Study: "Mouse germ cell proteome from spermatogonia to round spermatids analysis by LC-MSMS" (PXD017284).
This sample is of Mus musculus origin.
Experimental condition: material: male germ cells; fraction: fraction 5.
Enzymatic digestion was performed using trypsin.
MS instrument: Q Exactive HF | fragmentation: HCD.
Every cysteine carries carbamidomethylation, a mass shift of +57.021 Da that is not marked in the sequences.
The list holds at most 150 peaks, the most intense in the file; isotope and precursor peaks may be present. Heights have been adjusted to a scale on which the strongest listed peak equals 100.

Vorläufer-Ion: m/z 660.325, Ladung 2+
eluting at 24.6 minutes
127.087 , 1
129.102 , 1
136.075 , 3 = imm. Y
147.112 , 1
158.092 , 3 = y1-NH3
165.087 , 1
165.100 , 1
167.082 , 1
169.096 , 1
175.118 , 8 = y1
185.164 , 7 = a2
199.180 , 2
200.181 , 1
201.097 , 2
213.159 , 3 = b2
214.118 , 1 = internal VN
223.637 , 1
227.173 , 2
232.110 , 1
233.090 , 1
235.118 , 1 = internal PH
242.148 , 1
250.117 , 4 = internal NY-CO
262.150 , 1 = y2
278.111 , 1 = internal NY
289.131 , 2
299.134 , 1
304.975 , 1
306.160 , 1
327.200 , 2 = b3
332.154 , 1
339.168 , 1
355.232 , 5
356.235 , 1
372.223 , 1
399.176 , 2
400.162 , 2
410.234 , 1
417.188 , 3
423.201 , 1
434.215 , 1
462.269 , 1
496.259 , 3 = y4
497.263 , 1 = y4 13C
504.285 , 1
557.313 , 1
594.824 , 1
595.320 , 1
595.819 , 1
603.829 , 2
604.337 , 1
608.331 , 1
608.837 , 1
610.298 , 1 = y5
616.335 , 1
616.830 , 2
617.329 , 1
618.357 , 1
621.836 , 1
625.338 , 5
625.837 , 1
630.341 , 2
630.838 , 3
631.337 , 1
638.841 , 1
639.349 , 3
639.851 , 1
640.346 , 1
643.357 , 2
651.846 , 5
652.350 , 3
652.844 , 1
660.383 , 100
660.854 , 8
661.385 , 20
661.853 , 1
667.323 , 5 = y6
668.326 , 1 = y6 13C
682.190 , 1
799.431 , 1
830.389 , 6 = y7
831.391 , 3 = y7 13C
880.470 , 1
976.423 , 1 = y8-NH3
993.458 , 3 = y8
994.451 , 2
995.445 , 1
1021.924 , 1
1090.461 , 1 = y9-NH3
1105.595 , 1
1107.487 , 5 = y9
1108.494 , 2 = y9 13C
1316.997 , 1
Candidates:
- LVNYYGNPHSR, probability 99%
Chemical formula: C59H86N18O17; Calculated monoisotopic mass: 1318.6418 Da; Intensity explained: 24%; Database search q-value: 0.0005; From protein: Cysteine desulfurase (Nfs1, Q9Z1J3); Residues: 83-93; Taxon: Mus musculus; Precursor neutral mass: 1318.635 Da; Termini: one end was not made by the enzyme; Order not fixed by the main ion series: L1-V2, P8-H9